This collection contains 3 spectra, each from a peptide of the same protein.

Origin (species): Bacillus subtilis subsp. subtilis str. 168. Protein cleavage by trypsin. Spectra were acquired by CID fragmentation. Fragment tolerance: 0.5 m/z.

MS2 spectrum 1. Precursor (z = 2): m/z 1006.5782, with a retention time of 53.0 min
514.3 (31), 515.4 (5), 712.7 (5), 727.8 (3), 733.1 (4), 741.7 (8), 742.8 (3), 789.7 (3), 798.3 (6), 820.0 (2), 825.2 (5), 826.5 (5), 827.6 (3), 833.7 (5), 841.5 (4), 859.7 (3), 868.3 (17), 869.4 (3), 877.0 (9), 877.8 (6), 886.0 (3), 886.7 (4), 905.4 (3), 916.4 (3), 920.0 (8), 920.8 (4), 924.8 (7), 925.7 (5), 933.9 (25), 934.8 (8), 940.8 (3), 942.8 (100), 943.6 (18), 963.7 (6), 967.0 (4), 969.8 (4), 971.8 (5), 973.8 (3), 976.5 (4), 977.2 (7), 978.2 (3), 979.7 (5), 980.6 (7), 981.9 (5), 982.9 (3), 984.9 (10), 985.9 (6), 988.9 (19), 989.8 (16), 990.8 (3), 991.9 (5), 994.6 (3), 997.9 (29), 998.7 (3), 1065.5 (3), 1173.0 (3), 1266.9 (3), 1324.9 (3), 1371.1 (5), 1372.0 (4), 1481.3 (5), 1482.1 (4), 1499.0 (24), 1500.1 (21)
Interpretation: RELDVVREQLTAAIASLK, confident
Explained peaks: b4 at 514.3 | b4 iso1 at 515.4 | b6 at 712.7 | b7 or b16-18^2+ at 868.3 | b16^2+ at 877.0 | b17^2+ at 933.9 | a8 at 969.8 | b8-18 at 979.7 | b8-17 at 980.6 | p-18^2+ at 997.9 | y14 at 1499.0 | y14 iso1 at 1500.1

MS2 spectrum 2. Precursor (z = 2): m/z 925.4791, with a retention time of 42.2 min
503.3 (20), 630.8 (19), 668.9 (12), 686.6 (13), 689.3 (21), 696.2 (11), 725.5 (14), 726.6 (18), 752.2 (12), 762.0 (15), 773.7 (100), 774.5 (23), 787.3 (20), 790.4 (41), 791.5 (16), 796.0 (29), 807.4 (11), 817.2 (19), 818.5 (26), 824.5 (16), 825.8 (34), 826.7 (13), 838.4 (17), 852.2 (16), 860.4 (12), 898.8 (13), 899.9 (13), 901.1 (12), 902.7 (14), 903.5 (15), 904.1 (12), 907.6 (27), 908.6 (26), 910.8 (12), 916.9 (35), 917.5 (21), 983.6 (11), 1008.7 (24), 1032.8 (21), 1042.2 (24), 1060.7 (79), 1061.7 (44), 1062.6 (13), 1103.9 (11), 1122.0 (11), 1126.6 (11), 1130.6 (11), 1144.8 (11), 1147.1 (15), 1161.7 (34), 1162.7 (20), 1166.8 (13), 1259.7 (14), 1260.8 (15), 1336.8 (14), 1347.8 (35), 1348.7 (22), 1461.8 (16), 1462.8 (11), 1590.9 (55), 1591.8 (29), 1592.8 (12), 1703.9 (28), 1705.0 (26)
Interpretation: SIFNEARLETWNELK, confident
Explained peaks: y4 at 503.3 | y5 at 689.3 | y12^2+ at 752.2 | y6 at 790.4 | y6 iso1 at 791.5 | b7 at 818.5 | y13^2+ at 825.8 | p-18^2+ at 916.9 | b9 at 1060.7 | b9 iso1 at 1061.7 | b10 at 1161.7 | b10 iso1 at 1162.7 | y10 at 1259.7 | b11 at 1347.8 | b11 iso1 at 1348.7 | b12 at 1461.8 | b12 iso1 at 1462.8 | b13 at 1590.9 | b13 iso1 at 1591.8 | b14 at 1703.9 | b14 iso1 at 1705.0

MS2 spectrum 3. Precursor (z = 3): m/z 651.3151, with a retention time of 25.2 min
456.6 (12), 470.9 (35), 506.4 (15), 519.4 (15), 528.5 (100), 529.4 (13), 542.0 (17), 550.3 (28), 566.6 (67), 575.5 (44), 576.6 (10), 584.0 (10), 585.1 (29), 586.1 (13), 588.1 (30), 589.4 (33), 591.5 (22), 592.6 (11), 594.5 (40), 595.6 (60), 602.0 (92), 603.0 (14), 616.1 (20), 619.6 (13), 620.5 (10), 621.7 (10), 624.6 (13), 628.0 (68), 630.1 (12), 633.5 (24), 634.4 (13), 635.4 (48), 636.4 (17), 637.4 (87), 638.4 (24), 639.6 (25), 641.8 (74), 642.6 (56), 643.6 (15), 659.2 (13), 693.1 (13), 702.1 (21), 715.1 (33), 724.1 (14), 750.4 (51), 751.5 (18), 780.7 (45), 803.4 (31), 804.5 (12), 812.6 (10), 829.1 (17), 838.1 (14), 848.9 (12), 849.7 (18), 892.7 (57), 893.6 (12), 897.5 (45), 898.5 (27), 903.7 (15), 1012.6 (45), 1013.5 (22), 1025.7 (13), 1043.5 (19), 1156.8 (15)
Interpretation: APSHLEPAHDFISGSQMK, confident
Explained peaks: b9^2+ at 470.9 | b5 at 506.4 | b10-18^2+ at 519.4 | b10^2+ at 528.5 | y5 at 550.3 | y10^2+ at 575.5 | y16^3+ at 595.6 | b11^2+ at 602.0 | y17^3+ at 628.0 | b6 at 635.4 | b6 iso1 at 636.4 | y6 at 637.4 | y6 iso1 at 638.4 | b13^2+ at 702.1 | y13^2+ at 724.1 | y7 at 750.4 | y7 iso1 at 751.5 | y14^2+ at 780.7 | b8 at 803.4 | b8 iso1 at 804.5 | b16-18^2+ at 829.1 | b16^2+ at 838.1 | y16^2+ at 892.7 | y8 at 897.5 | y8 iso1 at 898.5 | b17^2+ at 903.7 | y9 at 1012.6 | y9 iso1 at 1013.5

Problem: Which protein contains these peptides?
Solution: Uncharacterized protein YuaE (yuaE, O32078).

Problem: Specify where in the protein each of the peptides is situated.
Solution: SIFNEARLETWNELK (2-16), APSHLEPAHDFISGSQMK (81-98), RELDVVREQLTAAIASLK (99-116).

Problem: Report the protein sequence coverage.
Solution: Of the 162 residues in the protein, the peptides cover 51, or 31%.